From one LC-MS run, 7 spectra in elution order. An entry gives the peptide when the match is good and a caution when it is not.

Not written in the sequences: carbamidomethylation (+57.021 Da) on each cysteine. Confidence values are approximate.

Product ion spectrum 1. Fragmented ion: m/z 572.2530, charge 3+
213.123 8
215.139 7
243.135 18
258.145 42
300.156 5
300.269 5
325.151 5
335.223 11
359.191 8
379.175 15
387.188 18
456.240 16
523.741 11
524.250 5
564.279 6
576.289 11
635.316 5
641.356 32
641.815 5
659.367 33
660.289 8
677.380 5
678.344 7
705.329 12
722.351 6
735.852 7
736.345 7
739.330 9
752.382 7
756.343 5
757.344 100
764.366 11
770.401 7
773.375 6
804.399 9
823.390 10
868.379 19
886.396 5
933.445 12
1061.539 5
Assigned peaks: 576.29: y4, 705.33: y5, 804.40: y6, 933.45: y7, 1061.54: y8, 773.38: y14-H3PO4^2+
Proposed peptide: AGDGS(+79.97)SVKEVETYHR
Confidence in the match: 45%
Competing matches: AGDGSS(+79.97)VKEVETYHR [40%]

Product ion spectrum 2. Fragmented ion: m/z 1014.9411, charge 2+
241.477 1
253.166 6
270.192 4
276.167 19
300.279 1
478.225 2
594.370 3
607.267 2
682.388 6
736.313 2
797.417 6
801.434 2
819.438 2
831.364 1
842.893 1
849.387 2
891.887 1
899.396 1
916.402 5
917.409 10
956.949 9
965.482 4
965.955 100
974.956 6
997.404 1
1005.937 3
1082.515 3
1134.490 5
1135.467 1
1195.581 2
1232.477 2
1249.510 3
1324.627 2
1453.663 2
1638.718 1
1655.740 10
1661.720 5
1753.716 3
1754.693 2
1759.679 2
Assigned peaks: 276.17: y2, 478.23: y4, 607.27: y5, 736.31: y6, 849.39: y7, 1232.48: y10, 1759.68: y15, 270.19: b2, 682.39: b6, 797.42: b7, 1753.72: b15, 1134.49: y10-H3PO4, 1249.51: y11-H3PO4, 1661.72: y15-H3PO4, 831.36: y15-H3PO4^2+, 253.17: b2-NH3, 1082.52: b10-H3PO4, 1195.58: b11-H3PO4, 1324.63: b12-H3PO4, 1453.66: b13-H3PO4, 1655.74: b15-H3PO4, 965.96: precursor-H3PO4^2+, 1005.94: precursor-H2O^2+
Proposed peptide: LRPISDDSES(+79.97)IEESDTR
Confidence in the match: 55%
Competing matches: LRPISDDS(+79.97)ESIEESDTR [40%]

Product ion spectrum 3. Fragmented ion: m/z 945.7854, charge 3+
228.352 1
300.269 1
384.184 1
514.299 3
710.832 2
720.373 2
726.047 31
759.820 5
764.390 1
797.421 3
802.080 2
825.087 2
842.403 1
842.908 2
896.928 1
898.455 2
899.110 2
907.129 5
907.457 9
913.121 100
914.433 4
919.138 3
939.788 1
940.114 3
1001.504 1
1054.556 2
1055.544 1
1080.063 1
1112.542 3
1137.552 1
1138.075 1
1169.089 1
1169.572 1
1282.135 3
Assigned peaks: 514.30: y4, 1054.56: y9, 797.42: y14^2+, 802.08: y22^3+, 384.18: y3-NH3, 1080.06: y20-NH3^2+, 1137.55: y21-NH3^2+, 842.40: b16-H3PO4^2+, 1112.54: b21-H3PO4^2+, 1169.09: b22-H3PO4^2+, 1282.14: b24-H3PO4^2+, 913.12: precursor-H3PO4^3+, 939.79: precursor-H2O^3+, 940.11: precursor-NH3^3+, 842.91: b16-H3PO4^2+ isotope
Proposed peptide: TYS(+79.97)IDGPNASRPQSARPSINEIPER
Confidence in the match: 25%
Competing matches: TYSIDGPNAS(+79.97)RPQSARPSINEIPER [20%]; T(+79.97)YSIDGPNASRPQSARPSINEIPER [10%]; other [45%]

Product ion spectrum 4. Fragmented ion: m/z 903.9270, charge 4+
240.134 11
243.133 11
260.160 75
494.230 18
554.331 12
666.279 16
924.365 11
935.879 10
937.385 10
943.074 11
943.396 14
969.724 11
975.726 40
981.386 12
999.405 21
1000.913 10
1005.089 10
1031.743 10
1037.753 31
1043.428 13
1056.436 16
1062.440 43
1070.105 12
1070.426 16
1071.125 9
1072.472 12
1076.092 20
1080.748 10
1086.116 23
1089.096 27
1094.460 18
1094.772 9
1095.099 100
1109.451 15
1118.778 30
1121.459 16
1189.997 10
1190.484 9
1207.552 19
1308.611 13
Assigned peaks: 554.33: y6, 937.39: y18-NH3^2+, 1000.91: y20-H2O^2+, 1109.45: y22-NH3^2+, 240.13: b2-H2O
Proposed peptide: KEPEKPQVEILSSEGAGEPHSS(+79.97)PELAAT(+79.97)PGGPVK
Confidence in the match: 25%
Competing matches: KEPEKPQVEILS(+79.97)SEGAGEPHSSPELAAT(+79.97)PGGPVK [10%]; KEPEKPQVEILSSEGAGEPHS(+79.97)SPELAAT(+79.97)PGGPVK [10%]; KEPEKPQVEILSS(+79.97)EGAGEPHSSPELAAT(+79.97)PGGPVK [5%]; other [50%]

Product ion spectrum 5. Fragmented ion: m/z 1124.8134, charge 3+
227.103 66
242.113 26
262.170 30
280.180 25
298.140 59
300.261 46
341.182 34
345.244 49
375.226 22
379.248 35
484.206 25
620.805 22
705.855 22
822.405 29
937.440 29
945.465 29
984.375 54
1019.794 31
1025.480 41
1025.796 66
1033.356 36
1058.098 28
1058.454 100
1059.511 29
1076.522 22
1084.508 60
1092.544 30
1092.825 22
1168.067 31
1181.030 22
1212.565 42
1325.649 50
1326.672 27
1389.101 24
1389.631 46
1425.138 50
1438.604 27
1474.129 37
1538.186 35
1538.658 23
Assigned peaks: 822.41: y7, 937.44: y8, 1084.51: y9, 1212.57: y10, 1325.65: y11, 298.14: b3, 484.21: PEAGE internal
Proposed peptide: AEPEAGEEQAGDDRDS(+79.97)GGPVLQFDYEAVANR
Confidence in the match: 90%
Competing matches: nothing close

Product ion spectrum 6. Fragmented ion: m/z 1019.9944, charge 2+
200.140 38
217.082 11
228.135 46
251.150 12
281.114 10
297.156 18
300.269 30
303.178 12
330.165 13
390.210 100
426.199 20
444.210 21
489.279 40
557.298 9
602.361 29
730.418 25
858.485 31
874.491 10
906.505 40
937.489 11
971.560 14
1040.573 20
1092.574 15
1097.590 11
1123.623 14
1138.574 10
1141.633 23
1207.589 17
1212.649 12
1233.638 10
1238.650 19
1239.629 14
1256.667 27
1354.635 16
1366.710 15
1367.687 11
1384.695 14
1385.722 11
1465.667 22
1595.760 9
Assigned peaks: 303.18: y2, 390.21: y3, 489.28: y4, 602.36: y5, 730.42: y6, 858.49: y7, 971.56: y8, 1138.57: y9, 1239.63: y10, 1354.64: y11, 1595.76: y13, 228.14: b2, 444.21: b4, 557.30: b5, 1040.57: y9-H3PO4, 1141.63: y10-H3PO4, 1256.67: y11-H3PO4, 1384.70: y12-H3PO4, 1465.67: y12-NH3, 297.16: b3-H2O, 426.20: b4-H2O, 200.14: a2, 217.08: SE internal, 330.17: LSE internal
Proposed peptide: NLSELQDTS(+79.97)LQQLVSQR
Confidence in the match: 98%
Competing matches: nothing close

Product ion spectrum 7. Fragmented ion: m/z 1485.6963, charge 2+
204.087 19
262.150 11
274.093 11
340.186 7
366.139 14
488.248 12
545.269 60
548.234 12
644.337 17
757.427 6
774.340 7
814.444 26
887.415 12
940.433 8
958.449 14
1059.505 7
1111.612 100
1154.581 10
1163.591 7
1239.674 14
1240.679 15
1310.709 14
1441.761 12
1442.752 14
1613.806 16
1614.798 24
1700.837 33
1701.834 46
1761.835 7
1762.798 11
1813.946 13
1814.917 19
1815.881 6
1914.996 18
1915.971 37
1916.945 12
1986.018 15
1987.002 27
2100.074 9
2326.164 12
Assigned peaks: 262.15: y2, 488.25: y4, 545.27: y5, 644.34: y6, 757.43: y7, 814.44: y8, 1111.61: y11, 1239.67: y12, 1310.71: y13, 1441.76: y14, 1613.81: y16, 1700.84: y17, 1813.95: y18, 1915.00: y19, 1986.02: y20, 1154.58: y23-NH3^2+, 548.23: b5-H3PO4, 774.34: b7-H3PO4, 887.42: b8-H3PO4, 958.45: b9-H3PO4, 1059.51: b10-H3PO4, 1761.84: b17-H3PO4, 340.19: PEL internal, 1240.68: y12 isotope, 1442.75: y14 isotope, 1614.80: y16 isotope, 1701.83: y17 isotope
Proposed peptide: SYVS(+79.97)EPELATLSGDMAQPSLGLVGPESR
Confidence in the match: 50%
Competing matches: S(+79.97)YVSEPELATLSGDMAQPSLGLVGPESR [45%]

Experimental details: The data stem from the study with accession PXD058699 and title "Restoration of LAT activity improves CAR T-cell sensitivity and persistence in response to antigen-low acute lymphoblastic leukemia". Material from Homo sapiens was analysed. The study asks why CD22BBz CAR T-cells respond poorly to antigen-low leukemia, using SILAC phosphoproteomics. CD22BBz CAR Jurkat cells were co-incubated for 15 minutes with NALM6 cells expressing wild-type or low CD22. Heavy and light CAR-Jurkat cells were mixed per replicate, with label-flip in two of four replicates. Conditions of this sample: strain: Jurkat (CD22BBz CAR clone) co-incubated with NALM6; material: cells; time: 15 min co-incubation; extract: phosphopeptides (TiO2 and Fe-NTA enrichment); fraction: high pH fraction 5. Protein digestion was performed with trypsin. The spectra come from Q Exactive HF-X, and fragmentation was by HCD.